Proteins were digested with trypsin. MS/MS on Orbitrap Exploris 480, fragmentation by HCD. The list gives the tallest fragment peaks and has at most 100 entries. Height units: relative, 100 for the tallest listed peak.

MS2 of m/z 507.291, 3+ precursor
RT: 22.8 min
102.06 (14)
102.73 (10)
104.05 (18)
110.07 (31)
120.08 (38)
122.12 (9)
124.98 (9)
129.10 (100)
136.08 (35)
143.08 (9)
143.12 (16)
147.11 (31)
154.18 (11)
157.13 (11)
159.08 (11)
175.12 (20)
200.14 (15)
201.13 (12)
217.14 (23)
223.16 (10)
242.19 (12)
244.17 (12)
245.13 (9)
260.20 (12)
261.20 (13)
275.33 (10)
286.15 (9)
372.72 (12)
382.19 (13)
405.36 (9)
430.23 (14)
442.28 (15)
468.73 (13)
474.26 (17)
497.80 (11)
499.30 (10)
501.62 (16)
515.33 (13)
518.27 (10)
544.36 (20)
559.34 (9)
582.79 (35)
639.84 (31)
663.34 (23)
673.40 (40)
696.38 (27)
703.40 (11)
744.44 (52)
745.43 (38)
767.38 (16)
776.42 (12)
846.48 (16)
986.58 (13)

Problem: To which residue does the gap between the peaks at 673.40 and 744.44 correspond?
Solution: The separation is 71.04, consistent with alanine (A) at residue mass 71.04.

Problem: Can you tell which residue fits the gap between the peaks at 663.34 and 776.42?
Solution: A residue mass of 113.08, that of leucine or isoleucine (L/I), matches the observed gap of 113.08.

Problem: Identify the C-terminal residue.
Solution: K, lysine.

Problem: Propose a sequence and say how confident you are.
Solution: KIYEEIAEQLRK
ID confidence: very high

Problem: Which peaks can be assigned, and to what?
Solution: 129.10 [y1-H2O+]; 744.44 [y6+]; 673.40 [y5+]; 136.08 [imm. Y]; 639.84 [y10++]; 147.11 [y1+]; 696.38 [y11++]; 663.34 [b5+]; 544.36 [y4+]; 501.62 [p-NH3+++]; 200.14 [y3-NH3++]; 102.06 [imm. E]; 986.58 [y8+]; 372.72 [y6++]; 776.42 [b6+]; 242.19 [b2+]

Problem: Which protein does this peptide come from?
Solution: GntR bacterial regulatory protein HTH signature (DEACI_2580, A0A8S0WGP5), residues 13 to 24.

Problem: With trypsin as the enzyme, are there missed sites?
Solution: Missed cleavages: 2; C-terminal to K1 and R11.